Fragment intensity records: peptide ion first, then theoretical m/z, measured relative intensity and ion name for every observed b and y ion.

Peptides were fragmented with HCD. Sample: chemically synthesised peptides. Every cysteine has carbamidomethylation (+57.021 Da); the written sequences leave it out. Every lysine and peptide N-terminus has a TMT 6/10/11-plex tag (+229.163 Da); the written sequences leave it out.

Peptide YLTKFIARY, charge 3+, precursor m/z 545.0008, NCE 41
(1240.7615,8) "y8";
(1111.6915,5) "b5";
(669.3719,15) "y5";
(648.4100,32) "b7^2+";
(620.8844,39) "y8^2+";
(612.8915,38) "b6^2+";
(607.3653,14) "b3";
(564.3423,12) "y7^2+";
(556.3494,86) "b5^2+";
(522.3035,7) "y4";
(506.3176,27) "b2";
(482.8152,100) "b4^2+";
(409.2194,6) "y3";
(393.2336,38) "b1";
(338.1823,7) "y2";
(182.0812,10) "y1"

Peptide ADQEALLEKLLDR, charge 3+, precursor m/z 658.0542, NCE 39
(1428.8623,4) "y10";
(1299.8197,7) "y9";
(1228.7826,7) "y8";
(1115.6986,13) "y7";
(1099.5833,13) "b8";
(1002.6145,11) "y6";
(970.5406,11) "b7";
(899.5217,33) "b12^2+";
(873.5719,9) "y5";
(857.4566,31) "b6";
(842.0083,4) "b11^2+";
(836.4776,8) "y12^2+";
(785.4662,9) "b10^2+";
(778.9641,18) "y11^2+";
(744.3726,53) "b5";
(728.9242,17) "b9^2+";
(714.9348,10) "y10^2+";
(673.3354,54) "b4";
(650.4135,12) "y9^2+";
(614.8950,4) "y8^2+";
(558.3529,4) "y7^2+";
(544.2928,28) "b3";
(516.3140,13) "y4";
(501.8109,4) "y6^2+";
(437.2896,15) "y5^2+";
(416.2343,59) "b2";
(403.2299,7) "y3";
(301.2073,15) "b1";
(290.1459,8) "y2";
(175.1190,100) "y1"

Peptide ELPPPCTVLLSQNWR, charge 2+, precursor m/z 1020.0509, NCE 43
(1567.8049,3) "y13";
(1470.7522,2) "y12";
(1373.6995,4) "y11";
(1276.6467,2) "y10";
(1116.6160,4) "y9";
(1015.5684,2) "y8";
(916.4999,5) "y7";
(803.4158,5) "y6";
(735.8798,2) "y12^2+";
(690.3318,6) "y5";
(603.2997,2) "y4";
(569.3496,6) "b3";
(508.2878,1) "y8^2+";
(475.2412,2) "y3";
(472.2969,21) "b2";
(361.1983,5) "y2";
(359.2128,100) "b1";
(175.1190,9) "y1"

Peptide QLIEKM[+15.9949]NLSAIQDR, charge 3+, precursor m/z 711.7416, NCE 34
(980.0529,11) "b13^2+";
(801.9681,22) "b10^2+";
(766.4495,11) "b9^2+";
(713.4395,22) "b4";
(689.3577,22) "y6";
(666.3915,22) "b7^2+";
(584.3969,22) "b3";
(535.8524,22) "b5^2+";
(471.3128,33) "b2";
(358.2288,44) "b1";
(175.1190,100) "y1"

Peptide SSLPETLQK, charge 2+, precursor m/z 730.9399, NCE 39
(1144.6775,3) "y8";
(1085.6040,2) "b8";
(1057.6455,3) "y7";
(957.5454,6) "b7";
(944.5614,37) "y6";
(847.5087,5) "y5";
(844.4614,13) "b6";
(743.4137,13) "b5";
(718.4661,19) "y4";
(617.4184,18) "y3";
(614.3711,3) "b4";
(517.3184,64) "b3";
(504.3343,34) "y2";
(472.7843,1) "y6^2+";
(404.2343,100) "b2";
(376.2757,38) "y1";
(317.2022,34) "b1"

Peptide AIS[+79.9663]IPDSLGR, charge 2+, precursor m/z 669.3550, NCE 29
(1163.5911,2) "b9";
(924.4186,3) "y8";
(906.4535,11) "b6";
(757.4203,31) "y7";
(694.3738,5) "b4";
(644.3362,54) "y6";
(547.2834,3) "y5";
(432.2565,100) "y4";
(414.2914,23) "b2";
(345.2245,3) "y3";
(301.2073,29) "b1";
(232.1404,5) "y2";
(175.1190,20) "y1"

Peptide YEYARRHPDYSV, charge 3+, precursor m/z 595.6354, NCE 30
(717.3203,25) "y6";
(709.3624,25) "b9^2+";
(632.3151,100) "y10^2+";
(603.3225,37) "b7^2+";
(580.2613,50) "y5";
(534.7930,62) "b6^2+";
(522.2761,87) "b2";
(456.7425,25) "b5^2+";
(368.1816,12) "y3";
(205.1183,25) "y2";
(118.0863,12) "y1"